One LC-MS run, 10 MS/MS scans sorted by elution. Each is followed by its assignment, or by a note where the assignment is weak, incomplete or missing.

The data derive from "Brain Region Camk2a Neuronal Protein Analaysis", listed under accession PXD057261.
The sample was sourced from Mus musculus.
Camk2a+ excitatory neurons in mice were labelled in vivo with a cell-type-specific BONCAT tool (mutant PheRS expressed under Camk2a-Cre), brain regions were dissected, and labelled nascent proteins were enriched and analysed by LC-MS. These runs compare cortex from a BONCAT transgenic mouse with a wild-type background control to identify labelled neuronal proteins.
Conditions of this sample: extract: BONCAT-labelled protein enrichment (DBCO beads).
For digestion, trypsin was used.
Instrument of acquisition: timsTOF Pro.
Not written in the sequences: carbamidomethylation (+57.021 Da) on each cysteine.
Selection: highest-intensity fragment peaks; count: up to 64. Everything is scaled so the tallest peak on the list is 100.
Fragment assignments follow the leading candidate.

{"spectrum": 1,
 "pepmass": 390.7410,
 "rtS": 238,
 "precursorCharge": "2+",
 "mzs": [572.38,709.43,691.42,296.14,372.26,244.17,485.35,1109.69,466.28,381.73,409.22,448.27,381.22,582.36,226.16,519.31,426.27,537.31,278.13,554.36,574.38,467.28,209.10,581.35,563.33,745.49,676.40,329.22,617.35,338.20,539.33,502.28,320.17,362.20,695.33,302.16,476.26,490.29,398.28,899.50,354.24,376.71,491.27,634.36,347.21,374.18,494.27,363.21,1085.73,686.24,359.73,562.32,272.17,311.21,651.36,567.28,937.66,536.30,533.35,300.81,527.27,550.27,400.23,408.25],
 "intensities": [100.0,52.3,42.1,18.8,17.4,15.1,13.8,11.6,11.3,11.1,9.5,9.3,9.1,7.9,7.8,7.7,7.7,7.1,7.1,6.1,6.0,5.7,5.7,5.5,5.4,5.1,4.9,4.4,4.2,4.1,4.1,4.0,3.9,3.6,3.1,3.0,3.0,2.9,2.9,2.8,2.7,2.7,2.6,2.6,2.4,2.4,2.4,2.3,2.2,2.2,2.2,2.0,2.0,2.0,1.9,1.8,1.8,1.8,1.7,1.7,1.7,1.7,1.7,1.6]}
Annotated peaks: 244.17 is y2 +PK | 372.26 is y3 +K | 485.35 is y4 +L | 572.38 is y5 +S | 709.43 is y6 +H | 209.10 is b2 +AH | 296.14 is b3 +S | 409.22 is b4 +L | 537.31 is b5 +K | 634.36 is b6 +P | 226.16 is y2-H2O | 554.36 is y5-H2O | 691.42 is y6-H2O | 519.31 is b5-H2O | 617.35 is b6-NH3 | 381.22 is a4 | 381.73 is prec-H2O++ | 311.21 is int(SLK-H2O) | 329.22 is int(SLK) | 426.27 is int(SLKP) | 466.28 is int(HSLK)
Candidate: AHSLKPK (prob. 0.99)
Modified residues: none | Precursor error: +2.7 ppm | Order not shown by the fragments: none

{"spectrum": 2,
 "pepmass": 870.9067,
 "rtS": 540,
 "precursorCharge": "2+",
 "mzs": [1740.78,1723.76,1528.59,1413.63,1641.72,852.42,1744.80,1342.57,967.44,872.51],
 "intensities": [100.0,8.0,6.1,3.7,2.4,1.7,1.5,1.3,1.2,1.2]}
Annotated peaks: 852.42 is y6 | 967.44 is y7 +D | 1342.57 is y10 +NTC | 1641.72 is y13 +LDA | 1740.78 is prec
Candidate: VLDANTCDYEQKER (prob. 0.90)
Modified residues: only the fixed ones | Precursor error: +11.7 ppm | Order not shown by the fragments: L2-A4, N5-C7, Y9-R14

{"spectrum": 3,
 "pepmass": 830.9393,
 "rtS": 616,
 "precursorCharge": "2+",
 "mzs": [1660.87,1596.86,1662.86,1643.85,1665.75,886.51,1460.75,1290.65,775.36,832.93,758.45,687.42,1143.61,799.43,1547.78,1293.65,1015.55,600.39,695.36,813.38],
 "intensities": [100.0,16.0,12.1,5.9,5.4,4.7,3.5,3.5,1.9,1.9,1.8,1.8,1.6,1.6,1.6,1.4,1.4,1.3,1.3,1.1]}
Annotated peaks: 600.39 is y5 | 687.42 is y6 +S | 758.45 is y7 +A | 886.51 is y9 +GA | 1015.55 is y10 +E | 1143.61 is y11 +Q | 1290.65 is y12 +M(ox) | 695.36 is y13++ +V | 1460.75 is y14 +A | 1547.78 is y15 +S | 775.36 is b7 | 1660.87 is prec
Candidate: ISAVM(ox)QEGAASLSRPK (prob. 0.90)
Modified residues: oxidation on M5 | Precursor error: +1.6 ppm | Order not shown by the fragments: G8-A9, L12-K16

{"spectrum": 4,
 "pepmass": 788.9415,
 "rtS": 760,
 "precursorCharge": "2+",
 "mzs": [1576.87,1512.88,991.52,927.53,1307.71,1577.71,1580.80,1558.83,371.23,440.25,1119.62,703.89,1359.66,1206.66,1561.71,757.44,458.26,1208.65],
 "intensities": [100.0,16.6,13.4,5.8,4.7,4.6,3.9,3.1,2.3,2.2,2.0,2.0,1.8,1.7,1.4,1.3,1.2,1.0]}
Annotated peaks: 991.52 is y9 | 1119.62 is y10 +K | 1206.66 is y11 +S | 1307.71 is y12 +T | 703.89 is y13++ +V | 371.23 is b4 | 458.26 is b5 +S | 927.53 is y9-CH4SO | 440.25 is b5-H2O | 1576.87 is prec
Candidate: GLVTSKPTLATM(ox)SVR (prob. 0.90)
Modified residues: oxidation on M12 | Precursor error: +1.9 ppm | Order not shown by the fragments: G1-L2, P7-R15

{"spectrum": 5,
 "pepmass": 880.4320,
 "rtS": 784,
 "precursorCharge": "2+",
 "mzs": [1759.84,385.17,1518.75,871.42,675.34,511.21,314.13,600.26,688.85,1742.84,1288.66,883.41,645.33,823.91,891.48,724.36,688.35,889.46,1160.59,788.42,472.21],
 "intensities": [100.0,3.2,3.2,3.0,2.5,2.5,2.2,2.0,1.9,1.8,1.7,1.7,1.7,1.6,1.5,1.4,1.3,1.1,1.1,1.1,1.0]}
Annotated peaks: 675.34 is y6 | 788.42 is y7 +L | 889.46 is y8 +T | 1160.59 is y11 +GDV | 1288.66 is y13 +GA | 688.35 is y14++ +S | 823.91 is y17++ +EAA | 314.13 is b3 +(ac)-AEA | 385.17 is b4 +A | 472.21 is b5 +S | 600.26 is b7 +GA | 511.21 is b6-H2O | 871.42 is prec-H2O++ | 1759.84 is prec | 688.85 is y14++ isotope
Candidate: (ac)-AEAASGAGDVTLEGERGK (prob. 0.90)
Modified residues: acetylation on the N-terminus | Precursor error: +6.3 ppm | Order not shown by the fragments: E2-A3, G6-A7, G8-V10, E13-K18

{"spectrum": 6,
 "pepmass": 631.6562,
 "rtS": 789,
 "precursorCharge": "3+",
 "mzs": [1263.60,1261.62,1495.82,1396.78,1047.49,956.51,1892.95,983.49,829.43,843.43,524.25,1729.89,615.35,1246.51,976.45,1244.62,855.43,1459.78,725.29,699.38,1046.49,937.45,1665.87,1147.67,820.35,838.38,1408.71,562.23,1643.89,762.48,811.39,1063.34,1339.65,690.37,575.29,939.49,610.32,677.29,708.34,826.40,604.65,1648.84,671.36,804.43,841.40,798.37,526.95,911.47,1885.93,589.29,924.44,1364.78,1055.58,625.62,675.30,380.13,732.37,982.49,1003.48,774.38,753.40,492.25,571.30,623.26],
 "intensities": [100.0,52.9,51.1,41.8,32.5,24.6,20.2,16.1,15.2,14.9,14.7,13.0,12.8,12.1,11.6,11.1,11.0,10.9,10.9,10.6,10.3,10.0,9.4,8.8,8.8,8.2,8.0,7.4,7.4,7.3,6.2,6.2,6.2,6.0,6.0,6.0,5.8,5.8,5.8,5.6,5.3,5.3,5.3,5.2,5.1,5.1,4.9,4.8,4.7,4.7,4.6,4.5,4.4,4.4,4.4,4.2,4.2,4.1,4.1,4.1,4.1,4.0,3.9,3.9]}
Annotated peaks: 615.35 is y5 | 843.43 is y7 +NN | 956.51 is y8 +I | 1055.58 is y9 +V | 1396.78 is y13 | 1495.82 is y14 +V | 1729.89 is y16 +SM(ox) | 725.29 is b7 | 838.38 is b8 +L | 937.45 is b9 +V | 826.40 is y7-NH3 | 939.49 is y8-NH3 | 690.37 is y13-NH3++ | 380.13 is b3-H2O | 774.38 is b8-CH4SO | 820.35 is b8-H2O | 610.32 is prec-CH4SO+++ | 1892.95 is prec
Candidate: YSM(ox)VGGNLVINNPDKQK (prob. 0.99)
Modified residues: oxidation on M3 | Precursor error: +0.3 ppm | Order not shown by the fragments: S2-M3, G5-N7, P13-K17

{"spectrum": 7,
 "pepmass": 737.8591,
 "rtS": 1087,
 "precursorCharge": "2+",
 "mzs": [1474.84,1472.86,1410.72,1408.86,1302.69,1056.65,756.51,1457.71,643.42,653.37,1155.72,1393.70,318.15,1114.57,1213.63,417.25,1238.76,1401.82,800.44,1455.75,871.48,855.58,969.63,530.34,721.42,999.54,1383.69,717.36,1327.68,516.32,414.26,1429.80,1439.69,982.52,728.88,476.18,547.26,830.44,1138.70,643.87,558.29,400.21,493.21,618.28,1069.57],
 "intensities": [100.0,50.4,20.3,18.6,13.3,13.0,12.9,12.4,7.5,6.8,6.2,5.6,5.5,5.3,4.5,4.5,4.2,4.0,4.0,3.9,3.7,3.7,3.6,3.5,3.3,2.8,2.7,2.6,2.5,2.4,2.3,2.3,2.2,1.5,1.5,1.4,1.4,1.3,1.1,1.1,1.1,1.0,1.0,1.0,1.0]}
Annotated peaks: 516.32 is y4 | 653.37 is y5 +H | 800.44 is y6 +F | 871.48 is y7 +A | 999.54 is y8 +Q | 1114.57 is y9 +D | 1213.63 is y10 +V | 1327.68 is y11 +N | 476.18 is b4 | 982.52 is y8-NH3
Candidate: M(ox)NVDQAFHELVR (prob. 0.90)
Modified residues: oxidation on M1 | Precursor error: +0.1 ppm | Order not shown by the fragments: E9-R12

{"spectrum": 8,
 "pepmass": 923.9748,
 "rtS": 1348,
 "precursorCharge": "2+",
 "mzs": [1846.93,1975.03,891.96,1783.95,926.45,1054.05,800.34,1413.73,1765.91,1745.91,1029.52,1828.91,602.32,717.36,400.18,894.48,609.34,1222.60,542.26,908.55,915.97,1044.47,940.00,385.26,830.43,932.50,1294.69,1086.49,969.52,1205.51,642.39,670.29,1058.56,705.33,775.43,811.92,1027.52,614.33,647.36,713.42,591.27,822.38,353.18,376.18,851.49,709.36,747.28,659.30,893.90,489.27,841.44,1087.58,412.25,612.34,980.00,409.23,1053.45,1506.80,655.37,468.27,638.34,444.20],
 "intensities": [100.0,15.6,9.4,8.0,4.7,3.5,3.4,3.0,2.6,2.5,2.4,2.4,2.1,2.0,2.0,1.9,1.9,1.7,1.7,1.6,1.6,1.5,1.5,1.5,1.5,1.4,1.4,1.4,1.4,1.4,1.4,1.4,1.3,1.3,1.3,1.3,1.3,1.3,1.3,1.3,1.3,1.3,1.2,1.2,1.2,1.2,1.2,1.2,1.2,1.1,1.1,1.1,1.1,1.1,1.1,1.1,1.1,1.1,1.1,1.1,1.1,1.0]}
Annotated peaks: 376.18 is y3 +NDK | 489.27 is y4 +L | 400.18 is b4 | 609.34 is b6-NH3 | 1846.93 is prec
Candidate: ANDVLLSHM(ox)ITFLNDK (prob. 0.60)

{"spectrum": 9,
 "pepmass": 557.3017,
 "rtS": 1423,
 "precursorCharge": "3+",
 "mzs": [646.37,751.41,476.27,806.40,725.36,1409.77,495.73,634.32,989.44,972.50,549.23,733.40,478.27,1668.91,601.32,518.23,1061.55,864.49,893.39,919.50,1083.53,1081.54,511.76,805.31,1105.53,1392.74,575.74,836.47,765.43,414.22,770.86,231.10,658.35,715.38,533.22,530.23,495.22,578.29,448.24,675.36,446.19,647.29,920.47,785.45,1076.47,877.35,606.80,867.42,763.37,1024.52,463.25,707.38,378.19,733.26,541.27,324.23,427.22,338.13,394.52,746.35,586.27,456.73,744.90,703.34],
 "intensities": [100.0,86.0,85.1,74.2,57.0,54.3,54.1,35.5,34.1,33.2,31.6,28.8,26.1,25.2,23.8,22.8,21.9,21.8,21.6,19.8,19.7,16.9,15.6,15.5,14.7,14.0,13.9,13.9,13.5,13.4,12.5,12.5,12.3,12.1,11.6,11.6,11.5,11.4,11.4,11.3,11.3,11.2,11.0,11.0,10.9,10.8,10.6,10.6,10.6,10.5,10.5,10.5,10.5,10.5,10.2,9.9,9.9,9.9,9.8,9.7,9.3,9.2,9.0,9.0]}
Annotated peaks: 476.27 is y4 | 646.37 is y6 +GI | 806.40 is y7 +C | 919.50 is y8 +L | 751.41 is b8 | 864.49 is b9 +L | 1024.52 is b10 +C | 1081.54 is b11 +G | 541.27 is b11++ | 733.40 is b8-H2O
Candidate: VGVHTGTVLCGILGMR (prob. 0.90)
Modified residues: only the fixed ones | Precursor error: +1.7 ppm | Order not shown by the fragments: V1-V8, L13-R16

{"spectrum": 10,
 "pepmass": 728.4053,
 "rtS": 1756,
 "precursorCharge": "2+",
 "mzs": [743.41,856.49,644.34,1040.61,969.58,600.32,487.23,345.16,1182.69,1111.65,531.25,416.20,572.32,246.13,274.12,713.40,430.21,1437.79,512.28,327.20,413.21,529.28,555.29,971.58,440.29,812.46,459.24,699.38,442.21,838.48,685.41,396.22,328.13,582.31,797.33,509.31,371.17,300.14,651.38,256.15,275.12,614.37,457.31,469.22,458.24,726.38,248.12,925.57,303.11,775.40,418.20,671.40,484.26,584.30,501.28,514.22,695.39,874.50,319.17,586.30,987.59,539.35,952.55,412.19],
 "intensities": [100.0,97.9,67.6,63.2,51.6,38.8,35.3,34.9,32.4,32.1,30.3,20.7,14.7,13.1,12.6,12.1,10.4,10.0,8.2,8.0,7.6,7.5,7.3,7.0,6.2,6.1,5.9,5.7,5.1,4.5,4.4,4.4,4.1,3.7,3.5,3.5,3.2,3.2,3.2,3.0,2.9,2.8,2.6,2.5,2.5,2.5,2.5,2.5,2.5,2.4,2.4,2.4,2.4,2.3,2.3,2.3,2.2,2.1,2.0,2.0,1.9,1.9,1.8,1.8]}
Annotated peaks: 743.41 is y6 | 1040.61 is y9 +VVV | 1111.65 is y10 +A | 1182.69 is y11 +A | 274.12 is b3 +MAA | 345.16 is b4 +A | 416.20 is b5 +A | 713.40 is b8 +VVV | 726.38 is y6-NH3 | 695.39 is b8-H2O | 246.13 is a3
Candidate: MAAAAVVVPAEWIK (prob. 0.90)
Modified residues: none | Precursor error: +0.3 ppm | Order not shown by the fragments: M1-A3, P9-K14